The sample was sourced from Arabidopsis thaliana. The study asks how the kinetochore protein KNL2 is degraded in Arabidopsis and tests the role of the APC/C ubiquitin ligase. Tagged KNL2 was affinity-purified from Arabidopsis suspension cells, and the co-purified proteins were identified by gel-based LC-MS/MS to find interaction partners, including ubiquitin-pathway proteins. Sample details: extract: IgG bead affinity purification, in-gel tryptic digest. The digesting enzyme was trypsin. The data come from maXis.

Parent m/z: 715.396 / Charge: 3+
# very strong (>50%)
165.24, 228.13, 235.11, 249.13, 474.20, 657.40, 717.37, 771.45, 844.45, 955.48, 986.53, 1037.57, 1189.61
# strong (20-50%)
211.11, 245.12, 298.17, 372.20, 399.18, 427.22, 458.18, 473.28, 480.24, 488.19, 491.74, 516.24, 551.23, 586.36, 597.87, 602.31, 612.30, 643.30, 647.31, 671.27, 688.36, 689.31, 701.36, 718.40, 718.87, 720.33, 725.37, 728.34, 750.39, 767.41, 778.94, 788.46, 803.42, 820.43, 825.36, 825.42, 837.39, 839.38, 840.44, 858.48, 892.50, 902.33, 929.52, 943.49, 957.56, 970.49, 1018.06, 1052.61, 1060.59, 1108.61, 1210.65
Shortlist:
  LAGVGVVSSFAAVGASNALNIAR - 45%
  LAGVGVVSSFAAVGASNALNLAR - 45%
Leucine and isoleucine cannot be told apart here.
Measured neutral mass: 2143.166 Da
Interpreted peaks, taking the likeliest candidate: 473.28 y4, 586.36 y5 +L, 657.40 y6 +A, 771.45 y7 +N, 858.48 y8 +S, 929.52 y9 +A, 986.53 y10 +G, 1210.65 y13-NH3, 943.49 y20-NH3++